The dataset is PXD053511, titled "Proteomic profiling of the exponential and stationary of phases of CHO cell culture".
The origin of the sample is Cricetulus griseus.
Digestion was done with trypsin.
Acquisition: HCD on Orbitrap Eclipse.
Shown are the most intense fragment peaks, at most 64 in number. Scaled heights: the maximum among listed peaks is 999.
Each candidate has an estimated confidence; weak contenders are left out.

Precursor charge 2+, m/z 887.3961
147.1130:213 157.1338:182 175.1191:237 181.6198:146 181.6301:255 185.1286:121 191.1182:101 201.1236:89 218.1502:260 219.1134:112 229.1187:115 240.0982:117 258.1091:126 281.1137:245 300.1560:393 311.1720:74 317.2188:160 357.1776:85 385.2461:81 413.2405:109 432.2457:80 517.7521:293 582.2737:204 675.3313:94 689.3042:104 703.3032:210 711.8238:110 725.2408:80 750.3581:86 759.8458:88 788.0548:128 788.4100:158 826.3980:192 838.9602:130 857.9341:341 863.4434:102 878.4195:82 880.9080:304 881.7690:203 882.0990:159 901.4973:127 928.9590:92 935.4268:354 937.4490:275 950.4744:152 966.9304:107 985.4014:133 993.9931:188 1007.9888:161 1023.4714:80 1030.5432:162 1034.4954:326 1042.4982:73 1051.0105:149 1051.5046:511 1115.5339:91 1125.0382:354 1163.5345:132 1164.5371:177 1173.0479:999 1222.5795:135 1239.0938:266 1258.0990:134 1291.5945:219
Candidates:
- NPVNYFAEVEQMAFD [0.85]
Modified residues: none; Calculated monoisotopic mass: 1772.7716 Da; Mass error: +3.4 ppm; Cleavages seen: 6 of 14; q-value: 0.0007; From protein: Catalase (Cat, G3GYY6); Species: Cricetulus griseus; Precursor neutral mass: 1772.778 Da; Specificity: one end was not made by the enzyme; Order not fixed by the main ion series: N1-V3, N4-E8, M12-A13, F14-D15
Matched peaks:
| m/z | ion |
|---|---|
| 281.1137 | y2+ |
| 311.1720 | b3+ |
| 935.4268 | b8+ |
| 1034.4954 | b9+ |
| 1163.5345 | b10+ |
| 1164.5371 | b10+ isotope |
| 1291.5945 | b11+ |